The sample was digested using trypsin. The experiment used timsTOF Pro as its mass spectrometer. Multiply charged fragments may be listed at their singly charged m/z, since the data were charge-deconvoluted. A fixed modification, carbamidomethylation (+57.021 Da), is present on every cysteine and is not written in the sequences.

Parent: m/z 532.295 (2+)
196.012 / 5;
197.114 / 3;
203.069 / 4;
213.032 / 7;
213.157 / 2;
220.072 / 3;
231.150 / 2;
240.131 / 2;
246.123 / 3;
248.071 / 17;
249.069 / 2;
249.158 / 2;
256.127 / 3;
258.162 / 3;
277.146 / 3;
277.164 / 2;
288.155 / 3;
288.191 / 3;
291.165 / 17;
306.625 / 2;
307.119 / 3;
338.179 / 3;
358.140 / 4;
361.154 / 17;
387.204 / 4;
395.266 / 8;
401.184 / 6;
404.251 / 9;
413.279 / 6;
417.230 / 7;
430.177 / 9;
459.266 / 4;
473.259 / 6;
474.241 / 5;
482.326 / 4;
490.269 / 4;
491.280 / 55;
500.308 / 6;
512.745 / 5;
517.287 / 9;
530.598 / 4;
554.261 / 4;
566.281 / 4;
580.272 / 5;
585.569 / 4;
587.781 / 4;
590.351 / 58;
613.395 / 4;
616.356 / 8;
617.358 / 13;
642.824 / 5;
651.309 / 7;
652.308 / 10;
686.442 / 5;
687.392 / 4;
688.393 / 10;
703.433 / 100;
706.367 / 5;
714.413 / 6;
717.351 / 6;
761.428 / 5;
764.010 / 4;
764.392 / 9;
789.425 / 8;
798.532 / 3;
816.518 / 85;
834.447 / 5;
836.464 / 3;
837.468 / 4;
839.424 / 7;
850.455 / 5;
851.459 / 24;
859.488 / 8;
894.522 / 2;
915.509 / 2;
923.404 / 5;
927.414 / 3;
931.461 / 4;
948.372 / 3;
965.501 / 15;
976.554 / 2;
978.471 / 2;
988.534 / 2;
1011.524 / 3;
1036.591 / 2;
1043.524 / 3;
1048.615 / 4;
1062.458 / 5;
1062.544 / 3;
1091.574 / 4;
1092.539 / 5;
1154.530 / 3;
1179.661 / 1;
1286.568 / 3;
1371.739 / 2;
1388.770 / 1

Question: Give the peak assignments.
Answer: 291.165 y3; 404.251 y4; 491.280 y5; 590.351 y6; 703.433 y7; 816.518 y8; 976.554 y9; 248.071 b2; 361.154 b3; 474.241 b4; 220.072 a2; 288.155 internal SIS; 387.204 internal CIL; 413.279 internal ILVS

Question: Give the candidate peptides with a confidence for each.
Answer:
- SCILVSISGK: 0.99

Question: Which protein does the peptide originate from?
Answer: Integrator complex subunit 11 (Ints11, Q9CWS4), residues 18 to 27.

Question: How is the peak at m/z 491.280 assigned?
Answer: That peak, m/z 491.280, is y5: the last 5 residues (SISGK), charge 1+.

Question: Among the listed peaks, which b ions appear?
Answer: b2, b3 and b4.